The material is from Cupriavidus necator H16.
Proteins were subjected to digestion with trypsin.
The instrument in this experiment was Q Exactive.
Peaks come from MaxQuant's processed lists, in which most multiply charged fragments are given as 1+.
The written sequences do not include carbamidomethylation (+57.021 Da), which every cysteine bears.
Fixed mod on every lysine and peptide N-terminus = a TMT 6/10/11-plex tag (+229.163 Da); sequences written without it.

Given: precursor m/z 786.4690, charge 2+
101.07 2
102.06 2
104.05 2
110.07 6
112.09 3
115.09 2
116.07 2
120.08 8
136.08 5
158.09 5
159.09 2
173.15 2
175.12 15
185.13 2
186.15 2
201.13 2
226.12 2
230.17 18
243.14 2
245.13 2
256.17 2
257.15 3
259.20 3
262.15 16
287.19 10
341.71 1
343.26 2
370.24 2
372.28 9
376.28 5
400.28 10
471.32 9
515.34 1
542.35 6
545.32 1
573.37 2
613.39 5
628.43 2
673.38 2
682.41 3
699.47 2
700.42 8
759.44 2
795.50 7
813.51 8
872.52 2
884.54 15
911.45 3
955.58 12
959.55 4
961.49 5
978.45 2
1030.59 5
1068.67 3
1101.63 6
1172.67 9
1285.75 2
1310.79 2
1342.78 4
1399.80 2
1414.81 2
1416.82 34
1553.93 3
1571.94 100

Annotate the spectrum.
y1 +R = 175.12 | y2 +S = 262.15 | y7 = 759.44 | y8 +L = 872.52 | y9 +S = 959.55 | y10 +A = 1030.59 | y11 +A = 1101.63 | y12 +A = 1172.67 | y13 +I = 1285.75 | b1 +G = 287.19 | b2 +I = 400.28 | b3 +A = 471.32 | b4 +A = 542.35 | b5 +A = 613.39 | b6 +S = 700.42 | b7 +L = 813.51 | b8 +A = 884.54 | b9 +A = 955.58 | b10 +I = 1068.67 | b12 +LE = 1310.79 | y1-NH3 = 158.09 | y2-NH3 = 245.13 | b6-H2O = 682.41 | b7-H2O = 795.50 | a1 = 259.20 | a2 = 372.28 | prec = 1571.94 | int IA = 185.13 | int SL = 201.13 | int LE = 243.14 | int IAA = 256.17 | immonium E = 102.06 | immonium R-NH3 = 112.09 | intact tag = 230.17

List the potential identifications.
GIAAASLAAILESR, probability 99%

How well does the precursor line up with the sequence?
Calculation gives m/z 786.4695, hence an error of -0.7 ppm.

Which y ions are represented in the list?
y1, y2, y7, y8, y9, y10, y11, y12 and y13.

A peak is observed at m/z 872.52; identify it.
m/z 872.52 = y8; the last 8 residues (LAAILESR), charge 1+.